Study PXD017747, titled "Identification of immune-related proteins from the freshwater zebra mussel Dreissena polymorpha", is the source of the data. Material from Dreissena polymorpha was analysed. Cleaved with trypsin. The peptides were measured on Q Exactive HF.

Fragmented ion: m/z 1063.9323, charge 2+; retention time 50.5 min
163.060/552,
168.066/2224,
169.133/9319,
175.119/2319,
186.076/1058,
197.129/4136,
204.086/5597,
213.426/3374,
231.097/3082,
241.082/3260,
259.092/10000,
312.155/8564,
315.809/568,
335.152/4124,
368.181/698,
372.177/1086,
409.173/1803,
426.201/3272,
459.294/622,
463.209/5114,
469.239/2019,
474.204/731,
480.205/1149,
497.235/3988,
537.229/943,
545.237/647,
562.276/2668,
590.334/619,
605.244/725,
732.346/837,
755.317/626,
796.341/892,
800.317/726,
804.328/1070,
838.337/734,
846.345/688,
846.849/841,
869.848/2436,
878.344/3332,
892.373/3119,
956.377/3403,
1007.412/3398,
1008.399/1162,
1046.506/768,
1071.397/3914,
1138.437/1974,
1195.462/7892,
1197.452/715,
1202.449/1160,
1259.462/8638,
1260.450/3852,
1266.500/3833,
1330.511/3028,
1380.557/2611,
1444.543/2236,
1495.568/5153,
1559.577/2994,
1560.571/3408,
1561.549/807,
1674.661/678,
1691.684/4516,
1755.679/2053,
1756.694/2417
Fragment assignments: y1 +R 175.119, y2 +C[Carbamidomethyl] 335.152, y3 +Q 463.209, y4 +V 562.276, y6 +SM[Oxidation] 796.341, y7 +C[Carbamidomethyl] 956.377, y8 +D 1071.397, y9 +M 1202.449, y10 +G 1259.462, y11 +A 1330.511, y12 +N 1444.543, y13 +D 1559.577, y15 +PV 1755.679, y15 2+ 878.344, b2 +EE 259.092, b3 +I 372.177, y6-CH4SO 732.346, y7-CH4SO 892.373, y9-CH4SO 1138.437, y10-CH4SO 1195.462, y11-CH4SO 1266.500, y13-CH4SO 1495.568, y15-CH4SO 1691.684, y15-CH4SO 2+ 846.345, y15-NH3 2+ 869.848, b2-H2O 241.082, a2 231.097, PVD internal 312.155, PVDN internal 426.201, PVDNA internal 497.235, y15-CH4SO 2+ iso1 846.849, y13 iso1 1560.571, y15 iso1 1756.694
Peptide: EEIPVDNAGMDC[Carbamidomethyl]SM[Oxidation]VQC[Carbamidomethyl]R
Confidence: high, 99%
Alternatives: none
Molecular formula: C82H135N25O33S4 | Error: -1.7 ppm | Cleavages seen: 14 of 17 | Organism: Dreissena polymorpha | Observed mass: 2125.850 Da | Order taken from the database: P4-V5, S13-M14